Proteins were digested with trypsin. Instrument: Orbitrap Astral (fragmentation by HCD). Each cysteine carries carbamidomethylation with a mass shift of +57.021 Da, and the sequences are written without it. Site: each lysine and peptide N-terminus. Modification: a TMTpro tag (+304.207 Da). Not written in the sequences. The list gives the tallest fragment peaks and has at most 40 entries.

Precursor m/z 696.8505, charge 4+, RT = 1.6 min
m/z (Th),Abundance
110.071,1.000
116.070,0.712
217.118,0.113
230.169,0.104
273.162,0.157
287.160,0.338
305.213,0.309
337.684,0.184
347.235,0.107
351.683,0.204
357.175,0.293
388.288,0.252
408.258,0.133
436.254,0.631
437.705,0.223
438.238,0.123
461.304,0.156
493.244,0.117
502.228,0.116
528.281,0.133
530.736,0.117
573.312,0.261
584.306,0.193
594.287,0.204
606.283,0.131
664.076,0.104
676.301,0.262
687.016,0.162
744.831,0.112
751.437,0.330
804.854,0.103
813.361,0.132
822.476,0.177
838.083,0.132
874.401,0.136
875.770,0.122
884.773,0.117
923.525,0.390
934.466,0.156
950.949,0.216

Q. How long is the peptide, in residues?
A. Length: 21 residues.

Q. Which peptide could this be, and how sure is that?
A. MHEGDEGPGHHHKPGLGEGTP
Conf.: 99%

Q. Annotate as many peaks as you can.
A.
| m/z | ion |
|---|---|
| 110.071 | Imm-H |
| 116.070 | y1 |
| 217.118 | y2 |
| 287.160 | b2^2+ |
| 305.213 | tag ion |
| 351.683 | b3^2+ |
| 357.175 | internal GLGE |
| 408.258 | a1 |
| 436.254 | b1 |
| 437.705 | b5^2+ |
| 502.228 | b6^2+ |
| 530.736 | b7^2+ |
| 573.312 | b2 |
| 676.301 | b10^2+ |
| 744.831 | b11^2+ |
| 813.361 | b12^2+ |
| 874.401 | b5 |

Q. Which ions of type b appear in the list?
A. b1, b2, b3, b5, b6, b7, b10, b11 and b12.

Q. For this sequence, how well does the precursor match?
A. Theoretical m/z 696.8496; mass error +1.2 ppm.

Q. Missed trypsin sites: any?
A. Missed sites: 0.